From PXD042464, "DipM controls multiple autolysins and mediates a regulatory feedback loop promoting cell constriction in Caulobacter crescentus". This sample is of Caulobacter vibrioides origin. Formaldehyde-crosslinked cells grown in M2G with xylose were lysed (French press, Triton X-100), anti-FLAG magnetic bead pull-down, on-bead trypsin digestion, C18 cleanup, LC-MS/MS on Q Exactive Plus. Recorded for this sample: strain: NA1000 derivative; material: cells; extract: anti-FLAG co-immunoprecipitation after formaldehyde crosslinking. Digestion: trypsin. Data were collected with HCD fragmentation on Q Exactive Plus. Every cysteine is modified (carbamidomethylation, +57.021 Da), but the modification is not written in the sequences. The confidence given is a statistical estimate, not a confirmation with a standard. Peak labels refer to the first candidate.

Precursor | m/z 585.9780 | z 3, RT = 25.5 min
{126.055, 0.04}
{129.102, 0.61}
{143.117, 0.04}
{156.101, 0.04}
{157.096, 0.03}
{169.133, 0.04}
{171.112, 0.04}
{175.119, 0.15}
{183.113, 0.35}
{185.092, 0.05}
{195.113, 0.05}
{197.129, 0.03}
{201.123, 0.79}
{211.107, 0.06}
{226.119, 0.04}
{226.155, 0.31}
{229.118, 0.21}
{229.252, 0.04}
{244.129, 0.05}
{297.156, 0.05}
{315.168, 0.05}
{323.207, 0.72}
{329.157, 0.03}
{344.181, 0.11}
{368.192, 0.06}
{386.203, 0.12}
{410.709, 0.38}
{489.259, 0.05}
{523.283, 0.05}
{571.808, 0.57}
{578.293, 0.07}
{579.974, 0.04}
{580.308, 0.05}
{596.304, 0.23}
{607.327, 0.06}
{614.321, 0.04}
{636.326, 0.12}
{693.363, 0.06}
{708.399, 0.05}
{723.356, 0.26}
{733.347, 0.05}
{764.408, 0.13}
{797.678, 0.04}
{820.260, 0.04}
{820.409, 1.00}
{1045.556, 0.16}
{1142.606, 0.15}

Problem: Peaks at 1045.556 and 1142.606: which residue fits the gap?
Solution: Measured gap 97.050 versus residue mass 97.053: a match to proline (P).

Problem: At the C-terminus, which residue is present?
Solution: R, arginine.

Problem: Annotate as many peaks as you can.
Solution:
143.12  int VA-CO
157.10  int PS-CO
171.11  int VA
175.12  y1
185.09  int PS
195.11  int PP
201.12  a2
211.11  b2-H2O
226.16  int PK
229.12  b2
244.13  int DK
315.17  int ADK
323.21  int PPK
386.20  int ADKA
410.71  y6 2+
489.26  y3
523.28  y8 2+
571.81  y9 2+
579.97  prec-H2O 3+
580.31  prec-NH3 3+
596.30  b6-H2O
607.33  y10 2+
614.32  b6
636.33  y4
693.36  b7-H2O
723.36  y5
764.41  y13 2+
820.41  y6
1045.56  y8
1142.61  y9

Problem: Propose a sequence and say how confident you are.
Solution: {"EVADKAPPKPSFWQR": 0.99}